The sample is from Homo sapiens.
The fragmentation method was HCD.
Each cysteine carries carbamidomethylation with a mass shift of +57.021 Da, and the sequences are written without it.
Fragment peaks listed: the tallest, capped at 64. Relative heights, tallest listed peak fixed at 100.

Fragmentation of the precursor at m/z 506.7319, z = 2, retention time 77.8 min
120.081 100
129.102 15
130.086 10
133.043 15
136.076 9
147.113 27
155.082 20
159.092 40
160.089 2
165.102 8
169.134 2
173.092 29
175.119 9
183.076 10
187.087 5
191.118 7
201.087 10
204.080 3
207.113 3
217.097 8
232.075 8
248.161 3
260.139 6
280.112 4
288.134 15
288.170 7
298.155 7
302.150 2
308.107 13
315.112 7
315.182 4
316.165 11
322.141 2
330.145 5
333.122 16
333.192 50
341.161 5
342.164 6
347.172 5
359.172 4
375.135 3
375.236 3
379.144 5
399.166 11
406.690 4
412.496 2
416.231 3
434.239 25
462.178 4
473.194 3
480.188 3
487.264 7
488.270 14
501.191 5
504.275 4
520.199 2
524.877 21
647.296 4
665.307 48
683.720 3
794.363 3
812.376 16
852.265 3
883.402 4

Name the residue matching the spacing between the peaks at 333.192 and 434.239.
Delta = 101.047; match: threonine (T) (residue mass 101.048).

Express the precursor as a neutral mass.
First m/z − 1.00728, then × 2: 1011.449 Da.

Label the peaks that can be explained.
imm. F 120.081
y1-H2O 129.102
y1-NH3 130.086
imm. C(cam) 133.043
y1 147.113
imm. W 159.092
a2 173.092
b2-H2O 183.076
b2 201.087
internal-CA-CO 204.080
internal-CA 232.075
internal-TW-CO 260.139
internal-FC-CO 280.112
internal-TW 288.134
internal-FC 308.107
internal-CAT-H2O 315.112
y2-H2O 315.182
y2-NH3 316.165
b3-H2O 330.145
internal-CAT 333.122
y2 333.192
internal-ATW-H2O 341.161
internal-ATW 359.172
internal-AFC 379.144
y6(2+) 406.690
y3-H2O 416.231
y3 434.239
internal-FCAT 480.188
y4-H2O 487.264
y5-H2O 647.296
y5 665.307
y6-H2O 794.363
y6 812.376

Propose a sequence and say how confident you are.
{"EAFCATWK": "99%"}

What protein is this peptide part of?
Fatty acid-binding protein, brain (FABP7, O15540), residues 3 to 10.

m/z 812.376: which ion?
Identity of m/z 812.376: y6 - the last 6 residues (FCATWK), charge 1+.

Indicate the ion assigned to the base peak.
m/z 120.081 is due to imm. F, that is, the immonium ion of phenylalanine.